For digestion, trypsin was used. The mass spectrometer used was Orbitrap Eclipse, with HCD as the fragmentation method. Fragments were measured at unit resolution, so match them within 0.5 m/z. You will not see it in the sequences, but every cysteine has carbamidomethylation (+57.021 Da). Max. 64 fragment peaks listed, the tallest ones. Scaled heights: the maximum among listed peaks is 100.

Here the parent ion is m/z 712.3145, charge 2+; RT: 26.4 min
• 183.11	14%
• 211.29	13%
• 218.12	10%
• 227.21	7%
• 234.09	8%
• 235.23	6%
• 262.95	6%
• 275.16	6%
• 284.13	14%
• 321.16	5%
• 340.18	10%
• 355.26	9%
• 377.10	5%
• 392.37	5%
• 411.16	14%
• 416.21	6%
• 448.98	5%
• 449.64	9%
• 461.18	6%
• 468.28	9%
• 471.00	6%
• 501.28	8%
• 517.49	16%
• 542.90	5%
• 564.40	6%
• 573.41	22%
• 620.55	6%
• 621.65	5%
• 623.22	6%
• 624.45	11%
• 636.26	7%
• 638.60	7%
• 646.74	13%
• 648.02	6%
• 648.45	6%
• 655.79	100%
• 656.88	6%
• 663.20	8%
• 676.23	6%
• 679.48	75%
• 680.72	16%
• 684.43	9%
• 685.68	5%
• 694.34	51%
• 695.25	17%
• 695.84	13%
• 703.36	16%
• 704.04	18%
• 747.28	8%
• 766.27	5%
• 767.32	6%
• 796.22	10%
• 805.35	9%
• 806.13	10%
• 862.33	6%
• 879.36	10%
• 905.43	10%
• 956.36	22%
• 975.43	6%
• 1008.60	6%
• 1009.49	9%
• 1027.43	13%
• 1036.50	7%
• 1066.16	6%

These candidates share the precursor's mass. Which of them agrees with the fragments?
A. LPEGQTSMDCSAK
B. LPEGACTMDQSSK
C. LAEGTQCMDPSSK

B, that is, LPEGACTMDQSSK. Tally of matched b and y ions: 6 for A, 14 for B and 4 for C.

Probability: 99%
Fragment matches: 183.11: a2; 211.29: b2; 234.09: y2; 321.16: y3; 340.18: b3; 468.28: b5; 542.90: y10^2+; 564.40: y5; 646.74: y12-H2O^2+; 655.79: y12^2+; 695.25: y6; 703.36: prec-H2O^2+; 796.22: y7; 956.36: y8; 975.43: b9; 1009.49: y9-H2O; 1027.43: y9